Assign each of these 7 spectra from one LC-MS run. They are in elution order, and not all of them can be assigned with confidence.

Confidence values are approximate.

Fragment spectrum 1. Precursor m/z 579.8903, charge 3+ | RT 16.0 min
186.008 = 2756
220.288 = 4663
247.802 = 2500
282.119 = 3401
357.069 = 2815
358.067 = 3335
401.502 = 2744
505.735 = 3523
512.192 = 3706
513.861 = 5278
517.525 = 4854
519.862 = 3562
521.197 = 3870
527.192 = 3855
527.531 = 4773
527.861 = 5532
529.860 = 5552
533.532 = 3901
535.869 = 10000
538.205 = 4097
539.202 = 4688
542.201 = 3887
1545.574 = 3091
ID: not identified
Precursor neutral mass: 1736.649 Da

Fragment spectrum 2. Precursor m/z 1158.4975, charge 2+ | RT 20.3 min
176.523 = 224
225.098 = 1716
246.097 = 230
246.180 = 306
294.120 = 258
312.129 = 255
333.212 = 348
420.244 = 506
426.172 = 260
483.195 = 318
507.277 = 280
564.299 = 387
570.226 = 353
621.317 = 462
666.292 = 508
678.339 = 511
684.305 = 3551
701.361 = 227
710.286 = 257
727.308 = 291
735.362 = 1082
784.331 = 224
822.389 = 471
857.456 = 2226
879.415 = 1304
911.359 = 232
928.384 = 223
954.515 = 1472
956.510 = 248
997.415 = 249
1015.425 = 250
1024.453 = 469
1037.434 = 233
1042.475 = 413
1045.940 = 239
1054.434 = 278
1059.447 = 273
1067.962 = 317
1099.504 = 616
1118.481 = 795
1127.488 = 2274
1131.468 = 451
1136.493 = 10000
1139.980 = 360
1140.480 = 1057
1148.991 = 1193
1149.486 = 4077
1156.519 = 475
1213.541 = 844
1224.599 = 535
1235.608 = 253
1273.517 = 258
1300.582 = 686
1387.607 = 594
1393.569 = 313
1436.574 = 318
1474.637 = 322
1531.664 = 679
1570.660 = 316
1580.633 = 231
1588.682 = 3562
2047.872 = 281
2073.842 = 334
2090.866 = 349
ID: no peptide assigned
Precursor neutral mass: 2314.980 Da

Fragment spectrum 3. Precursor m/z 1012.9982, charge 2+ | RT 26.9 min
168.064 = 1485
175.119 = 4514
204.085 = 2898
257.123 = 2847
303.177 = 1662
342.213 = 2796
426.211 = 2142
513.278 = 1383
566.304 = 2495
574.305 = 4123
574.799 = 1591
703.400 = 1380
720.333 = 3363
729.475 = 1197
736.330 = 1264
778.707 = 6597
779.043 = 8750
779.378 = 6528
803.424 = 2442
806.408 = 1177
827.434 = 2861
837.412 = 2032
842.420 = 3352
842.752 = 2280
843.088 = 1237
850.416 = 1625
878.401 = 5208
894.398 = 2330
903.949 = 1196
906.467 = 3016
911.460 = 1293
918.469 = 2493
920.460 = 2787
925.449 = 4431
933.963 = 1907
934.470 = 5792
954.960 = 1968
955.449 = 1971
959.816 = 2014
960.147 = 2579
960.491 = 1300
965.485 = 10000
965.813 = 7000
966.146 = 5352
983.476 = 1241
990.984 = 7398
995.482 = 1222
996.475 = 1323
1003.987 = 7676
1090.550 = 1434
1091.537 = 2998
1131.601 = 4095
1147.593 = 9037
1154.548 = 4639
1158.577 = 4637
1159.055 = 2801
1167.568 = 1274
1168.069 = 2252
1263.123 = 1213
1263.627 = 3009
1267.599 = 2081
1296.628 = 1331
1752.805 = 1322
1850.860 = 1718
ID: none found
Precursor neutral mass: 2023.982 Da

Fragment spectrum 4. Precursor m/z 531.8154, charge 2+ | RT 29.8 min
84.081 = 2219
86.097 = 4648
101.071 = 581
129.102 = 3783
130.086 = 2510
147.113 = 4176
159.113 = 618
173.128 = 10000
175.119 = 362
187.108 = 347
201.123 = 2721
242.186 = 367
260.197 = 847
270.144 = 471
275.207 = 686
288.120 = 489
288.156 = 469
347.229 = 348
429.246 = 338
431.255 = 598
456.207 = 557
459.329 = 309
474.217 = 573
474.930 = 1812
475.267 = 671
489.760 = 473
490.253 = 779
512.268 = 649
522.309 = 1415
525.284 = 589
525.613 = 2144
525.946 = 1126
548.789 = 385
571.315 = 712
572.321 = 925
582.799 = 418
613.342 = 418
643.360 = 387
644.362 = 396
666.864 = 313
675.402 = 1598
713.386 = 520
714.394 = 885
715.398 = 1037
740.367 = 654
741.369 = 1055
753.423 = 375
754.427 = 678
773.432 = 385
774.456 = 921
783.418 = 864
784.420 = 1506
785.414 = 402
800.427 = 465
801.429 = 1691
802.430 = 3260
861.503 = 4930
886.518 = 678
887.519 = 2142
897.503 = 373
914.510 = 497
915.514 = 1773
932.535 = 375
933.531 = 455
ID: no confident match
Precursor neutral mass: 1061.616 Da

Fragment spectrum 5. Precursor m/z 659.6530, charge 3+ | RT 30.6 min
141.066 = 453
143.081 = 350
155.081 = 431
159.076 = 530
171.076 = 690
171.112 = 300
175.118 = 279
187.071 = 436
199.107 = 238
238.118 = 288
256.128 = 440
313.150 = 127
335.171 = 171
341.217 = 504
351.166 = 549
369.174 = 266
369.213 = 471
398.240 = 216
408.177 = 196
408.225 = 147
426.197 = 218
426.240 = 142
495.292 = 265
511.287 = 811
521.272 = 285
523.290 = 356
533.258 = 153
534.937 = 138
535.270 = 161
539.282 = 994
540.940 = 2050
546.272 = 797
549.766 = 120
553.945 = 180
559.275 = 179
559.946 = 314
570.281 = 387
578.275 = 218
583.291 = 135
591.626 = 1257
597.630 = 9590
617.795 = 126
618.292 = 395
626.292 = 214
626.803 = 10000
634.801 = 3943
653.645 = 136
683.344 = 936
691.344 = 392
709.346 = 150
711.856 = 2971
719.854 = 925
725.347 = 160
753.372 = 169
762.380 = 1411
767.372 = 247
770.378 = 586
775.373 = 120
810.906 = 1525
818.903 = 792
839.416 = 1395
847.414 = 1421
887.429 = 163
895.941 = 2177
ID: unassigned
Precursor neutral mass: 1975.937 Da

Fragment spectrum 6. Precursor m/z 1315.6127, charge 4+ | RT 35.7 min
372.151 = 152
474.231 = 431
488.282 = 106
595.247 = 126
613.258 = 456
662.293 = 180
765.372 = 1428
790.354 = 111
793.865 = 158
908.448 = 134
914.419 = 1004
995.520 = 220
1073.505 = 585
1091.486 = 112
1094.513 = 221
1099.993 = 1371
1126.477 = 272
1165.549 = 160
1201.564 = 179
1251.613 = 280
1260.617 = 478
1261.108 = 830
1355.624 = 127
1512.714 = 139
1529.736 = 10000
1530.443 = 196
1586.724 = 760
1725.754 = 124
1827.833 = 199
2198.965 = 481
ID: unassigned
Precursor neutral mass: 5258.422 Da

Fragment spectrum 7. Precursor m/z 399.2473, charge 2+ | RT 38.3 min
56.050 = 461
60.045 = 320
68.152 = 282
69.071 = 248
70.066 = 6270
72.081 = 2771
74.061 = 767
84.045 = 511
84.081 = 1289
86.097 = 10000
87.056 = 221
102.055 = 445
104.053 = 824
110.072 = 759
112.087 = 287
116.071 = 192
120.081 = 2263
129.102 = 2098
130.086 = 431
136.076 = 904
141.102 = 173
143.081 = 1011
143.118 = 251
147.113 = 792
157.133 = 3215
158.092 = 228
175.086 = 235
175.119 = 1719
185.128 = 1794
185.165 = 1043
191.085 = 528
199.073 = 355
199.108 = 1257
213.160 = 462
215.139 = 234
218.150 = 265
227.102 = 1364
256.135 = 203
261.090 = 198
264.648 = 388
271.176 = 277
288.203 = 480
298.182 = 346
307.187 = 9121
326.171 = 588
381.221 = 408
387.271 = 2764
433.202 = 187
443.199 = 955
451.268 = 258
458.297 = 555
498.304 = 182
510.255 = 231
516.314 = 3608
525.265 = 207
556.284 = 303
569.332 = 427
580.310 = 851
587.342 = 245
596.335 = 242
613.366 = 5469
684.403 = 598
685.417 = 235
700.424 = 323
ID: IAPEVLR - 0.95
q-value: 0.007 | Precursor neutral mass: 796.480 Da
Interpreted peaks:
175.119: y1
288.203: y2
387.271: y3
516.314: y4
613.366: y5
307.187: y5(2+)
684.403: y6
185.128: b2
158.092: y1-NH3
271.176: y2-NH3
498.304: y4-H2O
596.335: y5-NH3
298.182: y5-H2O(2+)
157.133: a2
185.165: internal VL-CO
199.108: internal PE-CO
213.160: internal VL
227.102: internal PE
326.171: internal PEV
70.066: immonium P
72.081: immonium V
84.045: immonium E-H2O
86.097: immonium L/I
102.055: immonium E
112.087: immonium R-NH3

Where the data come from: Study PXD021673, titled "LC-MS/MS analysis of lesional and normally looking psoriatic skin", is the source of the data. The sample material stems from Homo sapiens. Label-free proteomics of skin biopsies comparing lesional and normally looking (uninvolved) skin of plaque psoriasis patients with skin of healthy volunteers. Each patient gave a paired lesional and uninvolved biopsy; volunteers gave one biopsy each (5 per group). Differentially expressed proteins were examined for metabolic changes and estrogen-responsive proteins. Punch biopsies homogenised in liquid nitrogen, SDC lysis with TCEP/chloroacetamide, trypsin digestion, SDB-RPS StageTip cleanup; nano-LC on C18 column (55 min gradient), Q Exactive Plus DDA with HCD, label-free MaxQuant quantification. Sample details: material: healthy skin; clinical group: healthy volunteer. The protease here was trypsin. Ion dissociation was performed by HCD.